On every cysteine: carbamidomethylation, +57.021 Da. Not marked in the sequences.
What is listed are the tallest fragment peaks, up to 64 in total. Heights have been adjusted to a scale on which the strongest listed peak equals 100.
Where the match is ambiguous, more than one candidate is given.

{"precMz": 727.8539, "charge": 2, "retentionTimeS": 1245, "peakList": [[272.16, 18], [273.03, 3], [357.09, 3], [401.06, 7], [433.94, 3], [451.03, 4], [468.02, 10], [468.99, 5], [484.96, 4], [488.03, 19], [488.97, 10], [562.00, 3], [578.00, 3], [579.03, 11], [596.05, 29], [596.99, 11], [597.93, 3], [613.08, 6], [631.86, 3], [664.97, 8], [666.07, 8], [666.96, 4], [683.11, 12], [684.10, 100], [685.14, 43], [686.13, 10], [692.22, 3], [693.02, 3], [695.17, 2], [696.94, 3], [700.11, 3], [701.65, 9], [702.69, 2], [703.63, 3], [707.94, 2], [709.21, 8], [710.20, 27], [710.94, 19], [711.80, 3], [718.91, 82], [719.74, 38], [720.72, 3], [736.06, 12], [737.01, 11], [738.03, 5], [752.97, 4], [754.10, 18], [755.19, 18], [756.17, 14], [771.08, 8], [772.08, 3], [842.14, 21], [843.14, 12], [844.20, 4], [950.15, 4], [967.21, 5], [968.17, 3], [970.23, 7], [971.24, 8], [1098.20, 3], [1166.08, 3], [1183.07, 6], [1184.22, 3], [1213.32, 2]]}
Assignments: 272.16 y2 | 401.06 y3 | 488.03 y4 | 684.10 y6 | 842.14 y8 | 970.23 y9 | 357.09 b3 | 484.96 b4 | 613.08 b5 | 700.11 b6 | 771.08 b7 | 967.21 b9 | 468.02 b4-NH3 | 596.05 b5-NH3 | 683.11 b6-NH3 | 754.10 b7-NH3 | 950.15 b9-NH3 | 718.91 precursor-H2O++ | 596.99 b5-NH3 iso1 | 685.14 y6 iso1 | 772.08 b7 iso1 | 843.14 y8 iso1 | 968.17 b9 iso1
First choice: QNNQQSAPVSEPR - 0.99
Mods: none
Chemical formula: C58H95N21O23
Theoretical neutral mass: 1453.6910 Da
Precursor error: +1.6 ppm
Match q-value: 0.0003
Measured neutral mass: 1453.693 Da

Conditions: Digest: trypsin. Precursor fragmentation: CID. Fragments were measured at unit resolution, so match them within 0.5 m/z.